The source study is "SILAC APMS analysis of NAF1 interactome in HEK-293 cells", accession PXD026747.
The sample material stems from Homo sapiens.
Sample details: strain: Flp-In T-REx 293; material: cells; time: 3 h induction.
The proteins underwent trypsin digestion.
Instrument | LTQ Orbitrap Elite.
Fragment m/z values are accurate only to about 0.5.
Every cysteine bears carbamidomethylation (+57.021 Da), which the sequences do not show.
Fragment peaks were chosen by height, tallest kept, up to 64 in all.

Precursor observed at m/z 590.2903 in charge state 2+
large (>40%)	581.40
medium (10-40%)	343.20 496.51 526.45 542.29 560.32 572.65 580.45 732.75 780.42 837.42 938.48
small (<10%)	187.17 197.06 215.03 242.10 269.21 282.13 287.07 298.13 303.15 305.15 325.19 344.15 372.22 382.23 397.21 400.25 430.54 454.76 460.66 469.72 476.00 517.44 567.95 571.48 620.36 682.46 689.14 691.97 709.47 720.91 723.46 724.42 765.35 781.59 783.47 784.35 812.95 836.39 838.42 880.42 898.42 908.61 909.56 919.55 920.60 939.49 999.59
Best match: GALTGGYYDTR[Label:13C(6)], near certain, 99%
Mods: a heavy SILAC label on R11; Share of listed intensity explained: 65%; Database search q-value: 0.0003; Protein match: Structural maintenance of chromosomes protein 3 (SMC3, Q9UQE7); Position in protein: 662-672; Protein's organism: Homo sapiens
Annotated peaks:
b3 242.10
y2 282.13
b4-H2O 325.19
b4 343.20
b5-H2O 382.23
y3 397.21
b5 400.25
y8 2+ 469.72
y9 2+ 526.45
y4-H2O 542.29
y4 560.32
parent-H2O 2+ 581.40
b7 620.36
y5 723.46
y5 isotope 724.42
b8-H2O 765.35
y6 780.42
y6 isotope 781.59
b8 783.47
b8 isotope 784.35
y7 837.42
y7 isotope 838.42
b9-H2O 880.42
b9 898.42
y8 938.48
y8 isotope 939.49